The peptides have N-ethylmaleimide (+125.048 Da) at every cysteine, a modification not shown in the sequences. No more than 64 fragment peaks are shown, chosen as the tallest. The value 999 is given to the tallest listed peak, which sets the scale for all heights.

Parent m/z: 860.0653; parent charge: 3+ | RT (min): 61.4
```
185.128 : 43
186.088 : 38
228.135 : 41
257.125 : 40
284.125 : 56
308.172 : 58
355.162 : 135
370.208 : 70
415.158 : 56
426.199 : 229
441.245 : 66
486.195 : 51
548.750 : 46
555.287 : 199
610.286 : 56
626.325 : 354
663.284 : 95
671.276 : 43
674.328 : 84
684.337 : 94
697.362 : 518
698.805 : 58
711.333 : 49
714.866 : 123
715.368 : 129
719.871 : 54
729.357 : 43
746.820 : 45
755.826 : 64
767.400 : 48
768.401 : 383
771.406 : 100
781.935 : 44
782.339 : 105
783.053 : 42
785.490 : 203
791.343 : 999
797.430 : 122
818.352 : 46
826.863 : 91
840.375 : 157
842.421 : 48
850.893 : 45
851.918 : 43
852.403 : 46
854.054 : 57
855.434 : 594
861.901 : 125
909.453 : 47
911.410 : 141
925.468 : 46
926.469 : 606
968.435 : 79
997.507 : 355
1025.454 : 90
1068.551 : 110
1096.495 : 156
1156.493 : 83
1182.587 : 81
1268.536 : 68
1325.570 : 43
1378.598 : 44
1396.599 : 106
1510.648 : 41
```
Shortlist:
1. APADAPSTEAGGAGDGANAAASAAANANAR[Label:13C(6)15N(4)], probability 0.90
2. PAADAPSTEAGGAGDGANAAASAAANANAR[Label:13C(6)15N(4)], probability 0.10
Mods: a heavy SILAC label on R30; Precursor error: +2.4 ppm; Intensity explained: 60%; Backbone bonds with an ion: 23 of 29; Observed mass: 2577.174 Da; Order taken from the database: A1-D4, P6-S7, G14-D15, N28-A29
Interpreted peaks for the first candidate: y1 +R[Label:13C(6)15N(4)] (185.128), y3 +NA (370.208), y4 +A (441.245), y5 +N (555.287), y6 +A (626.325), y7 +A (697.362), y8 +A (768.401), y9 +S (855.434), y10 +A (926.469), y11 +A (997.507), y12 +A (1068.551), y13 +N (1182.587), b4 (355.162), b5 +A (426.199), b7 +PS (610.286), b8 +T (711.333), b9 +E (840.375), b10 +A (911.410), b11 +G (968.435), b12 +G (1025.454), b13 +A (1096.495), b15 +GD (1268.536), b16 +G (1325.570), b17 +A (1396.599), b18 +N (1510.648), b17-H2O (1378.598), precursor-H2O+++ (854.054), int. AN (186.088), int. ANA (257.125), int. PAD (284.125)

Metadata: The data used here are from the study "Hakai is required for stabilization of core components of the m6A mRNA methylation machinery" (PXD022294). Species of origin: Drosophila melanogaster. Sample details: strain: S2R+; material: cells; silac mix: Hakai knockdown (heavy) vs lacZ control knockdown (light), forward. Enzymatic digestion was performed using trypsin. The peptide ions were fragmented by HCD; the mass spectrometer was Q Exactive Plus.